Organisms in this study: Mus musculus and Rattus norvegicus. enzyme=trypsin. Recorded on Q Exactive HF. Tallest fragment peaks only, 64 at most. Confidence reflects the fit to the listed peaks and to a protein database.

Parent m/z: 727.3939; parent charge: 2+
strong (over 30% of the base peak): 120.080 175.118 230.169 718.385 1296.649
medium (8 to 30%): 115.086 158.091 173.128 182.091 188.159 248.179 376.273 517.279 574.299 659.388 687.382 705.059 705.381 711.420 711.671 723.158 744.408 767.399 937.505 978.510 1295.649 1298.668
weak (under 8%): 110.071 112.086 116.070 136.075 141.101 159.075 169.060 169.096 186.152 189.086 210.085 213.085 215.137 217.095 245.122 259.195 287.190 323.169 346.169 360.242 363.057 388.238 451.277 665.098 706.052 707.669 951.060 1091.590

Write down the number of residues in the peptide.
Number of residues: 12.

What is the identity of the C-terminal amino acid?
Arginine [R].

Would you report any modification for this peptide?
Yes, list a TMT 6/10/11-plex tag on the N-terminus.

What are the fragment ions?
m/z 112.09: imm. R-NH3
m/z 120.08: imm. F
m/z 158.09: y1-NH3
m/z 175.12: y1
m/z 189.09: internal TS
m/z 215.14: internal IT
m/z 230.17: cleaved tag
m/z 245.12: y2-NH3
m/z 259.20: a1
m/z 287.19: b1
m/z 346.17: y3-NH3
m/z 360.24: a2
m/z 388.24: b2
m/z 517.28: b3
m/z 574.30: b4
m/z 659.39: a5
m/z 687.38: b5
m/z 718.39: prec-H2O^2+
m/z 744.41: b6
m/z 767.40: y7
m/z 937.51: y9
m/z 978.51: b8
m/z 1091.59: b9

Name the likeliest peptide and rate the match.
[TMT6plex]-GTEGLGFSITSR (99%)

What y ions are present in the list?
y1, y7 and y9.

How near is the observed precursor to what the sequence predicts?
By calculation the m/z is 727.3961, which means an error of -3.0 ppm.

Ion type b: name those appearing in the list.
b1, b2, b3, b4, b5, b6, b8 and b9.